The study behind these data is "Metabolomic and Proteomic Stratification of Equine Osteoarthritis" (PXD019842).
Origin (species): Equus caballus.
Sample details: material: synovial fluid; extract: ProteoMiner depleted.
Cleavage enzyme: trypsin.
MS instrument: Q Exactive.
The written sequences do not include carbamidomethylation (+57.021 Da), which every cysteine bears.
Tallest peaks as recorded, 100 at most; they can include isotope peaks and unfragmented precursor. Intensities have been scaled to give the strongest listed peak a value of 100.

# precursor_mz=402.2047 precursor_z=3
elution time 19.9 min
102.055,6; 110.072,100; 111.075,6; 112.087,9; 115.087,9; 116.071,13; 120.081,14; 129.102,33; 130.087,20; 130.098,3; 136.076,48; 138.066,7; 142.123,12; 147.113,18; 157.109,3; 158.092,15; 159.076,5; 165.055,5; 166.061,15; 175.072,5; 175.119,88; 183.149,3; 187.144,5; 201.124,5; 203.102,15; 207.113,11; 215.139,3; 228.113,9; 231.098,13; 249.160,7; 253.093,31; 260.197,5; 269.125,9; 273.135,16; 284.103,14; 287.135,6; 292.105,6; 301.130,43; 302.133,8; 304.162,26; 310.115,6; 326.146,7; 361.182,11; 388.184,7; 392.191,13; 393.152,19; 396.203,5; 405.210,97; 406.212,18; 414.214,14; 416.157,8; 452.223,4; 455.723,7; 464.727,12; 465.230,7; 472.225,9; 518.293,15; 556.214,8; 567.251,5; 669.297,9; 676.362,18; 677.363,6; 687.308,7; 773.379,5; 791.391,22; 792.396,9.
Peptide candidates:
1. IYHDGTITER 99%
Modifications: none
Elemental formula: C52H81N15O18
Calculated mass: 1203.5884 Da
Backbone bonds with an ion: 7 of 9
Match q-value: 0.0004
Organism: Equus caballus
Observed mass: 1203.592 Da
Order taken from the database: I1-Y2, G5-T6
Fragment ions:
  102.055 immonium E
  110.072 immonium H
  111.075 immonium H isotope
  112.087 immonium R-NH3
  136.076 immonium Y
  157.109 y_1-H2O
  158.092 y_1-NH3
  159.076 int GT
  175.119 y_1
  187.144 int TI-CO
  203.102 int TE-CO
  215.139 int TI
  231.098 int TE
  249.160 a_2
  253.093 int HD
  273.135 int YH-CO
  287.135 y_2-NH3
  301.130 int YH
  302.133 int YH isotope
  304.162 y_2
  310.115 int HDG
  388.184 y_3-NH3
  396.203 y_7++
  405.210 y_3
  406.212 y_3 isotope
  414.214 b_3
  416.157 int YHD
  455.723 y_8-H2O++
  464.727 y_8++
  465.230 y_8++ isotope
  518.293 y_4
  669.297 b_6-H2O
  676.362 y_6
  677.363 y_6 isotope
  687.308 b_6
  773.379 y_7-H2O
  791.391 y_7
  792.396 y_7 isotope